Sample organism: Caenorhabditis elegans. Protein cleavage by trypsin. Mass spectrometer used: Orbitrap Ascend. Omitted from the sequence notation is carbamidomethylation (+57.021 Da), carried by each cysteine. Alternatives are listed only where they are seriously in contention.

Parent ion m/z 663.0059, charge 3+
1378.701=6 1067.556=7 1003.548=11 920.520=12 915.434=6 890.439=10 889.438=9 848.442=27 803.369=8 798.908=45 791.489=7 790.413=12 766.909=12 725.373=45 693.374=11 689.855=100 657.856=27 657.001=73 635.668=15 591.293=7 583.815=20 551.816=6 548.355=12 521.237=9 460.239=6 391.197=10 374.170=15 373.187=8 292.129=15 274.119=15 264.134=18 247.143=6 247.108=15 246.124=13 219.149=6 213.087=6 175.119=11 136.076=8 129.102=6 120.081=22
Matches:
- QYVFAPDVM(+15.99)EKDFLLR (prob. 99%)
Modified residues: oxidation on M9; Chemical formula: C92H139N21O26S; Precursor error: +1.9 ppm; Share of listed intensity explained: 84%; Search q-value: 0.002; From protein: Condensin complex subunit 1 (dpy-28, Q9U2M1); Protein positions: 232-247; Neutral mass: 1985.996 Da; Specificity: one end was not made by the enzyme
Fragment assignments:
y1: 175.119
y4: 548.355
y7: 920.520
y8: 1067.556
y9²⁺: 583.815
y11: 1378.701
y11²⁺: 689.855
y12²⁺: 725.373
y13²⁺: 798.908
y14²⁺: 848.442
b2: 292.129
b3: 391.197
y9-CH4SO²⁺: 551.816
y11-CH4SO²⁺: 657.856
y12-CH4SO²⁺: 693.374
y13-CH4SO²⁺: 766.909
b2-H2O: 274.119
b3-H2O: 373.187
b3-NH3: 374.170
b4-NH3: 521.237
b5-H2O: 591.293
b7-H2O: 803.369
a2: 264.134
p-H2O³⁺: 657.001
int(PD): 213.087
int(VF-CO): 219.149
int(VF): 247.143
imm(F): 120.081
imm(Y): 136.076